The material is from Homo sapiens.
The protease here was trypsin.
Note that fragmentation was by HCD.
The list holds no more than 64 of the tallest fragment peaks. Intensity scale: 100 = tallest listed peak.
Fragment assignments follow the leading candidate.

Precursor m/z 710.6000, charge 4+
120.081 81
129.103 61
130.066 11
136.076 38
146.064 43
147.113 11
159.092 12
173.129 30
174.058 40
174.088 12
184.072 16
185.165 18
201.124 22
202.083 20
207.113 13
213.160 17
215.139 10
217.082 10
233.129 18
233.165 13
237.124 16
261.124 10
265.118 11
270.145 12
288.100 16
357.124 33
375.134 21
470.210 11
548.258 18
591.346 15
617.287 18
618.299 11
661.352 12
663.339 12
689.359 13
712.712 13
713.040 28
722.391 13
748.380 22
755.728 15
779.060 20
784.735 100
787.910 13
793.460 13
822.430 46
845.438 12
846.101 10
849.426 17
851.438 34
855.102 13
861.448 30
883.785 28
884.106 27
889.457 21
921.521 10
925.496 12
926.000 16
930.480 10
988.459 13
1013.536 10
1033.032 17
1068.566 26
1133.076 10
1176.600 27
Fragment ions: 147.113 = y1 | 793.460 = y6 | 921.521 = y7 | 591.346 = y9 2+ | 722.391 = y11 2+ | 787.910 = y12 2+ | 861.448 = y13 2+ | 925.496 = y14 2+ | 1033.032 = y16 2+ | 1068.566 = y17 2+ | 712.712 = y17 3+ | 1133.076 = y18 2+ | 755.728 = y18 3+ | 1176.600 = y19 2+ | 784.735 = y19 3+ | 822.430 = y20 3+ | 851.438 = y21 3+ | 889.457 = y22 3+ | 174.058 = b1 | 288.100 = b2 | 375.134 = b3 | 129.103 = y1-H2O | 357.124 = b3-H2O | 470.210 = b4-H2O | 146.064 = a1 | 173.129 = internal SL-CO | 174.088 = internal NS-CO | 184.072 = internal NS-H2O | 201.124 = internal SL | 202.083 = internal NS | 217.082 = internal SE | 120.081 = imm F | 713.040 = y17 3+ iso1 | 926.000 = y14 2+ iso1
Leading candidate: [Acetyl]-MNSLSEANTKFMFDLFQQFRKSK, 99%
Theoretical neutral mass: 2838.3833 Da; Error: -4.4 ppm; Explained intensity: 66%; Backbone bonds with an ion: 15 of 22; Neutral mass: 2838.371 Da; Residues whose order the peaks leave open: N8-T9, F13-D14, L15-F16, Q18-S22